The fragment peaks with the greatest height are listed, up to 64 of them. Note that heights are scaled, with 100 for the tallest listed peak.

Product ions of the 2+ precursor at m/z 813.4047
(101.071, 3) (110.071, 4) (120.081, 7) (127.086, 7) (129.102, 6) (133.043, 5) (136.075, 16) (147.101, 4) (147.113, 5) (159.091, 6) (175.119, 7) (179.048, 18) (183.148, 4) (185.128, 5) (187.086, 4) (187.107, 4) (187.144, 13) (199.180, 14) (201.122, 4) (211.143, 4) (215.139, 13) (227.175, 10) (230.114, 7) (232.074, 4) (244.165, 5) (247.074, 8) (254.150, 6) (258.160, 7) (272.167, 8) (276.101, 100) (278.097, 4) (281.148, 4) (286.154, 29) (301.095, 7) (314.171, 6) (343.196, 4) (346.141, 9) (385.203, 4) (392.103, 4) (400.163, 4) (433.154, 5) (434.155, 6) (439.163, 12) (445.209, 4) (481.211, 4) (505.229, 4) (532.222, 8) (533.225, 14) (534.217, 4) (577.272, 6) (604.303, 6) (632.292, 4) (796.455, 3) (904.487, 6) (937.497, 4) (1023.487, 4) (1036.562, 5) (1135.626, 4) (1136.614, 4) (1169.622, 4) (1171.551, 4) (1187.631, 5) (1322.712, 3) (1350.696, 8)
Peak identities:
129.102 y1-H2O
133.043 Imm-C(cam)
136.075 Imm-Y
147.113 y1
232.074 b2
392.103 b3
937.497 y9
1036.562 y10
1135.626 y11
Sequences that fit:
  AC(+57.02)C(+57.02)VVVEYVAGGTLK (confidence 90%)
Modified residues: carbamidomethylation on C2 and carbamidomethylation on C3
Mass error: -0.3 ppm
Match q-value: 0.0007
Precursor neutral mass: 1624.795 Da
Order not fixed by the main ion series: A1-C2, E7-L14

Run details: Organism(s): Arabidopsis thaliana. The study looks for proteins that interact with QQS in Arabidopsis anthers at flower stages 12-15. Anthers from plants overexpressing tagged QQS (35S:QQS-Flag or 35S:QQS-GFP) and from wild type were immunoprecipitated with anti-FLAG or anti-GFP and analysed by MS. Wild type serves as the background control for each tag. The sample: material: anthers; time: flower stage 12-15; genotype: QQS overexpression (35S:QQS-GFP); extract: anti-GFP immunoprecipitation. Digestion of the proteins employed trypsin. Spectra were acquired by HCD fragmentation; the instrument was LTQ.